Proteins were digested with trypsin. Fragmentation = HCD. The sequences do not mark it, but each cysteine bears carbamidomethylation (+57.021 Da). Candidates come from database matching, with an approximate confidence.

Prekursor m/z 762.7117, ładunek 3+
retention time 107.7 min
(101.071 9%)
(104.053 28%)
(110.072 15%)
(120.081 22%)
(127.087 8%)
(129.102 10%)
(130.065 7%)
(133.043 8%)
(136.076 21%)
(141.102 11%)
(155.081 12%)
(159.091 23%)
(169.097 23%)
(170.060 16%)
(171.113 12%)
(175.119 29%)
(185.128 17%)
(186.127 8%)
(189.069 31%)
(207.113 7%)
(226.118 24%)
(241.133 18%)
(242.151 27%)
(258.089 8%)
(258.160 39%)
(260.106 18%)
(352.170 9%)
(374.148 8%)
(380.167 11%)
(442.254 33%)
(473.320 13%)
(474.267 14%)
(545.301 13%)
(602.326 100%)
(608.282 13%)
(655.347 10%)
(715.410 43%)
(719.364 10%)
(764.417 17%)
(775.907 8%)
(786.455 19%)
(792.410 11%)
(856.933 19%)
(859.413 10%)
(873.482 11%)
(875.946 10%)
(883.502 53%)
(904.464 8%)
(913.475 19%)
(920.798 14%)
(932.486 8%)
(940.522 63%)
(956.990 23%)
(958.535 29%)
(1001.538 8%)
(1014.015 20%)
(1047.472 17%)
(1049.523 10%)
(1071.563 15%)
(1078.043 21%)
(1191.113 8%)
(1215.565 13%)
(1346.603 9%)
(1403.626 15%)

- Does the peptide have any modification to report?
  No, none to report.

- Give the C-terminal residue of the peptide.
  R, arginine.

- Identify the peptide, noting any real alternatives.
  1. MGANSLERMGPAMGPALGAGIER [99%]

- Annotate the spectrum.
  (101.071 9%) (unknown)
(104.053 28%) (immonium M)
(110.072 15%) (unknown)
(120.081 22%) (unknown)
(127.087 8%) (int(GP-CO))
(129.102 10%) (unknown)
(130.065 7%) (unknown)
(133.043 8%) (unknown)
(136.076 21%) (unknown)
(141.102 11%) (int(PA-CO))
(155.081 12%) (int(GP))
(159.091 23%) (unknown)
(169.097 23%) (int(PA))
(170.060 16%) (unknown)
(171.113 12%) (int(LG))
(175.119 29%) (y1)
(185.128 17%) (int(AL))
(186.127 8%) (unknown)
(189.069 31%) (b2)
(207.113 7%) (unknown)
(226.118 24%) (int(GPA))
(241.133 18%) (unknown)
(242.151 27%) (int(ALG))
(258.089 8%) (unknown)
(258.160 39%) (unknown)
(260.106 18%) (b3)
(352.170 9%) (unknown)
(374.148 8%) (b4)
(380.167 11%) (unknown)
(442.254 33%) (y9 2+)
(473.320 13%) (unknown)
(474.267 14%) (y4)
(545.301 13%) (y5)
(602.326 100%) (y6)
(608.282 13%) (b12 2+)
(655.347 10%) (unknown)
(715.410 43%) (y7)
(719.364 10%) (unknown)
(764.417 17%) (unknown)
(775.907 8%) (unknown)
(786.455 19%) (y8)
(792.410 11%) (y16 2+)
(856.933 19%) (y17 2+)
(859.413 10%) (b8)
(873.482 11%) (unknown)
(875.946 10%) (unknown)
(883.502 53%) (y9)
(904.464 8%) (y18-H2O 2+)
(913.475 19%) (y18 2+)
(920.798 14%) (unknown)
(932.486 8%) (unknown)
(940.522 63%) (y10)
(956.990 23%) (y19 2+)
(958.535 29%) (unknown)
(1001.538 8%) (unknown)
(1014.015 20%) (y20 2+)
(1047.472 17%) (b10)
(1049.523 10%) (y21 2+)
(1071.563 15%) (y11)
(1078.043 21%) (y22 2+)
(1191.113 8%) (unknown)
(1215.565 13%) (b12)
(1346.603 9%) (b13)
(1403.626 15%) (b14)

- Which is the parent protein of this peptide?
  Heterogeneous nuclear ribonucleoprotein M (HNRNPM, P52272), residues 584 to 606.

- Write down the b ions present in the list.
  b2, b3, b4, b8, b10, b12, b13 and b14.